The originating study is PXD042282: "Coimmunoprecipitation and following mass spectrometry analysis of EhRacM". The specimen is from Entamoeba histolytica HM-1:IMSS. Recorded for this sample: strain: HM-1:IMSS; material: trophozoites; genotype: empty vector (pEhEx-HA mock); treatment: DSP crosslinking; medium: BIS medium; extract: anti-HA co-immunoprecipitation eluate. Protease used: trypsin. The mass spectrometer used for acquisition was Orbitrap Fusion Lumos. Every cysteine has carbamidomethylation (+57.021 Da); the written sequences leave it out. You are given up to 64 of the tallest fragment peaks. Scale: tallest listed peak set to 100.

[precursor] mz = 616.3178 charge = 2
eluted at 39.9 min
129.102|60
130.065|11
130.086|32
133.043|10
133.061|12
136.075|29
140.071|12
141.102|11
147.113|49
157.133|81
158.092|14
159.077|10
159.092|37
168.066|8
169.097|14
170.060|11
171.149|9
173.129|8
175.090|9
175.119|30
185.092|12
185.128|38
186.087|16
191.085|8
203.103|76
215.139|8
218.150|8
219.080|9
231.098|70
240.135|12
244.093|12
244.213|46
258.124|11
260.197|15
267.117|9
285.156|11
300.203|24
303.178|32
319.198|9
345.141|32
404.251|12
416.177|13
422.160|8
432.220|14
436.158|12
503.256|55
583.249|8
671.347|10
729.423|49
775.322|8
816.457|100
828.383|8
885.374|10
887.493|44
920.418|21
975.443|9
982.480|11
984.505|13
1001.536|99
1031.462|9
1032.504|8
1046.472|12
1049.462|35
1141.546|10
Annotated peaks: int. LA-28 157.133; y1-17 158.092; int. AS 159.077; y1 175.119; int. LA 185.128; int. NA 186.087; a2 203.103; b2 231.098; int. EN 244.093; y2 303.178; b3 345.141; b4 416.177; y3 432.220; y4 503.256; y6 729.423; y7 816.457; y8 887.493; y9-17 984.505; y9 1001.536
Match: TENASLLAEQR (99%)
Mods: none | Elemental formula: C50H86N16O20 | Error: +0.5 ppm | Intensity explained: 53% | Backbone bonds with an ion: 8 of 10 | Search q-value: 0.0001 | From protein: UDP-N-acetylglucosamine transporter, putative (EHI_124580, C4LZJ2) | Location: 350-360 | Taxon: Entamoeba histolytica | Neutral mass: 1230.621 Da